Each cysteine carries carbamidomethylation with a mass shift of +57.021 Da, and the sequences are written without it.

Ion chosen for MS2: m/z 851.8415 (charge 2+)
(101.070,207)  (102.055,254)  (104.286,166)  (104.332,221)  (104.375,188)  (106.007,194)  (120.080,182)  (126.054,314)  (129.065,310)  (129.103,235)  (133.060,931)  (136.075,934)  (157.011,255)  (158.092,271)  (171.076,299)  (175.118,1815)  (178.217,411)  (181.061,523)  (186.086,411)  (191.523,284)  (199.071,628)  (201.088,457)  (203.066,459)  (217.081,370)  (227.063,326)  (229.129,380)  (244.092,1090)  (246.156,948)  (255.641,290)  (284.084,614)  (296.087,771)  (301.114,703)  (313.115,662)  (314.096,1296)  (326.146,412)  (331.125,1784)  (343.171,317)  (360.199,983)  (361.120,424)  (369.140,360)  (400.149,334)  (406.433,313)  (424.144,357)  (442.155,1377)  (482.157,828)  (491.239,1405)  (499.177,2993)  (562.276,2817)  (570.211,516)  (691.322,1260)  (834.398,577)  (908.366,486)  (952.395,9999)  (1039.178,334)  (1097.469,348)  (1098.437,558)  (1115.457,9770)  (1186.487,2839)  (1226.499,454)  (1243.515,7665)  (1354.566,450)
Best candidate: ESDQGAYTCEAMNAR [almost certain]
Modified residues: only the fixed ones
Theoretical neutral mass: 1701.6723 Da
Precursor error: -2.3 ppm
Intensity explained: 84%
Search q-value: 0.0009
Order taken from the database: E1-S2, D3-Q4, T8-C9
Peaks accounted for:
(101.070,207)(imm Q)  (102.055,254)(a1)  (104.286,166)(?)  (104.332,221)(?)  (104.375,188)(?)  (106.007,194)(?)  (120.080,182)(?)  (126.054,314)(?)  (129.065,310)(internal-GA)  (129.103,235)(?)  (133.060,931)(?)  (136.075,934)(imm Y)  (157.011,255)(?)  (158.092,271)(y1-NH3)  (171.076,299)(?)  (175.118,1815)(y1)  (178.217,411)(?)  (181.061,523)(?)  (186.086,411)(internal-QG)  (191.523,284)(?)  (199.071,628)(b2-H2O)  (201.088,457)(internal-EA)  (203.066,459)(internal-SD)  (217.081,370)(b2)  (227.063,326)(?)  (229.129,380)(y2-NH3)  (244.092,1090)(internal-DQ)  (246.156,948)(y2)  (255.641,290)(?)  (284.084,614)(?)  (296.087,771)(?)  (301.114,703)(internal-DQG)  (313.115,662)(internal-SDQ-H2O)  (314.096,1296)(b3-H2O)  (326.146,412)(?)  (331.125,1784)(internal-SDQ)  (343.171,317)(y3-NH3)  (360.199,983)(y3)  (361.120,424)(internal-CEA)  (369.140,360)(?)  (400.149,334)(?)  (406.433,313)(?)  (424.144,357)(?)  (442.155,1377)(b4-H2O)  (482.157,828)(?)  (491.239,1405)(y4)  (499.177,2993)(b5-H2O)  (562.276,2817)(y5)  (570.211,516)(b6-H2O)  (691.322,1260)(y6)  (834.398,577)(?)  (908.366,486)(?)  (952.395,9999)(y8)  (1039.178,334)(?)  (1097.469,348)(?)  (1098.437,558)(y9-NH3)  (1115.457,9770)(y9)  (1186.487,2839)(y10)  (1226.499,454)(y11-NH3)  (1243.515,7665)(y11)  (1354.566,450)(?)

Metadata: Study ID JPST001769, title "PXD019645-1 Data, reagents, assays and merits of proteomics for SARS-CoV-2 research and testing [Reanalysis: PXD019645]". Proteins were subjected to digestion with trypsin. The spectra were recorded on Orbitrap Fusion Lumos.